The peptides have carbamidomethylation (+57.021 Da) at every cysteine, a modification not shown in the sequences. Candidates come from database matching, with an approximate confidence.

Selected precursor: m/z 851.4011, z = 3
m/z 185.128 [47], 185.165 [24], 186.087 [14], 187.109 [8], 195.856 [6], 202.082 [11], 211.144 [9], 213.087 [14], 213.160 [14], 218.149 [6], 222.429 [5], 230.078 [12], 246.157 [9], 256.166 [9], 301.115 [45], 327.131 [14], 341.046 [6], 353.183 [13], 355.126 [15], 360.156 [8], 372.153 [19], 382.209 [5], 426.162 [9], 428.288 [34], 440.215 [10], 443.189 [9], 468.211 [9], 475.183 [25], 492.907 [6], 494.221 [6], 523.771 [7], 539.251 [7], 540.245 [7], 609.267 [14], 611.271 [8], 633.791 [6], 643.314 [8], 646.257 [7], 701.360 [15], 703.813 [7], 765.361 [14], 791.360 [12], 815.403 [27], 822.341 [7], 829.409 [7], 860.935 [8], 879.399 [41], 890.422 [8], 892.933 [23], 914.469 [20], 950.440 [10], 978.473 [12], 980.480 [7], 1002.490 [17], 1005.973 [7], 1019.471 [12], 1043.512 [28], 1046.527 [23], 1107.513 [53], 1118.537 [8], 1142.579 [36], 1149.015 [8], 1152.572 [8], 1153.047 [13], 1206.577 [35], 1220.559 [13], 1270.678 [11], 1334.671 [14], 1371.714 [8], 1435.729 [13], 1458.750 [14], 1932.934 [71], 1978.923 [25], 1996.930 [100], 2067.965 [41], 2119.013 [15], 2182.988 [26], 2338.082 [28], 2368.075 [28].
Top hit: IAANDAPDFDSTKVEVNGVSM[Oxidation]EAR
Certainty: almost certain, 99%
Runners-up: -
Mods: oxidation on M21
Theoretical neutral mass: 2551.1860 Da
Matched intensity: 69%
Cleavages seen: 16 of 23
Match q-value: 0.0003
Organism: Saccharomyces cerevisiae
Precursor neutral mass: 2551.181 Da
Order not fixed by the main ion series: I1-A2, F9-S11, G18-V19, S20-E22, A23-R24
Marked peaks:
246.157  y2
609.267  y5
765.361  y7
879.399  y8
978.473  y9
1107.513  y10
1206.577  y11
1334.671  y12
1435.729  y13
892.933  y16 2+
950.440  y17 2+
1996.930  y18
2067.965  y19
2182.988  y20
1149.015  y21 2+
2368.075  y22
185.128  b2
256.166  b3
701.360  y7-CH4SO
815.403  y8-CH4SO
914.469  y9-CH4SO
1043.512  y10-CH4SO
1142.579  y11-CH4SO
1270.678  y12-CH4SO
1458.750  y14-CH4SO
860.935  y16-CH4SO 2+
1932.934  y18-CH4SO
1978.923  y18-H2O
353.183  b4-NH3
468.211  b5-NH3
539.251  b6-NH3
186.087  int AN
187.109  int VS
202.082  int ND-CO
213.087  int PD
230.078  int ND
301.115  int AND
360.156  int PDF
372.153  int AAND
475.183  int PDFD

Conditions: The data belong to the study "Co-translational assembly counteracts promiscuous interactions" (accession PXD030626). Biological source: Saccharomyces cerevisiae. Conditions of this sample: material: affinity pull-down eluate. Proteins were subjected to digestion with trypsin. Spectra from Orbitrap Fusion Lumos. Fragment peaks have been charge-reduced to 1+ wherever their charge could be determined.